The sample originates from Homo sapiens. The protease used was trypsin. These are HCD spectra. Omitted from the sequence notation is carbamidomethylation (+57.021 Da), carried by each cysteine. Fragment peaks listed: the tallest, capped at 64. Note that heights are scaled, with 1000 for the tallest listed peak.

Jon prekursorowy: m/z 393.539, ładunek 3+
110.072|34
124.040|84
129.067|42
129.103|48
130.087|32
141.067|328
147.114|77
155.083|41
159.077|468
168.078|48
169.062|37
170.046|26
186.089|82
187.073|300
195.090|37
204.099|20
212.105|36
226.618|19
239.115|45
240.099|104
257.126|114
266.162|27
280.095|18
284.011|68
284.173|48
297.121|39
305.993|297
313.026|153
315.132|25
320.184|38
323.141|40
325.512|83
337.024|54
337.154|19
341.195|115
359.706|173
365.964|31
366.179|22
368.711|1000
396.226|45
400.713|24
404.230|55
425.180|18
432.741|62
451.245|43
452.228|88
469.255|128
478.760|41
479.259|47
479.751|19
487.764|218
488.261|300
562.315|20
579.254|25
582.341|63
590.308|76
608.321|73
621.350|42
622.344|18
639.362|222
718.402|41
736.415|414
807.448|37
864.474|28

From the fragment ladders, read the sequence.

Precursor: m/z 393.539; charge: 3+; neutral mass: 1177.595 Da.

y-ion ladder, read starting at the C-terminus, from H2O plus a proton (19.018):
y1 147.114: +128.096 = K
y2 284.173: +137.059 = H
y3 341.195: +57.022 = G
y4 469.255: +128.060 = Q
y5 582.341: +113.086 = L/I
y6 639.362: +57.021 = G
y7 736.415: +97.053 = P
y8 807.448: +71.033 = A
y9 864.474: +57.026 = G
Interval from the last y ion to the full peptide (MH+): 314.13 = a gap consistent with Q + W

Reading from the N-terminal end, the b series starts at a proton (1.007):
b 187.073: +186.066 = a gap consistent with W, or A + D, or E + G
b 315.132: +128.059 = Q

Together the steps give (186.066 Da)QGAPGLQGHK, with each open stretch written as its mass. I and L are not distinguished.

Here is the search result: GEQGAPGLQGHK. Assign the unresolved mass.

Gap 186.066 -> GE (186.064)
Peptide mass: 1177.584 Da (calculated).

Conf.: 0.99
Ions assigned:
110.07,imm(H)
129.07,int. GA
129.10,y1-H2O
130.09,y1-NH3
147.11,y1
155.08,int. PG
159.08,a2
169.06,b2-H2O
186.09,int. QG
187.07,b2
195.09,int. GH
226.62,y4-NH3++
257.13,int. QGA
266.16,y2-H2O
284.17,y2
297.12,b3-H2O
315.13,b3
320.18,y6++
341.20,y3
368.71,y7++
396.23,int. PGLQ
404.23,y8++
425.18,b5-H2O
432.74,y9++
451.25,y4-H2O
452.23,y4-NH3
469.26,y4
488.26,y10-NH3++
579.25,b7-H2O
582.34,y5
590.31,int. PGLQGH
639.36,y6
736.42,y7
807.45,y8
864.47,y9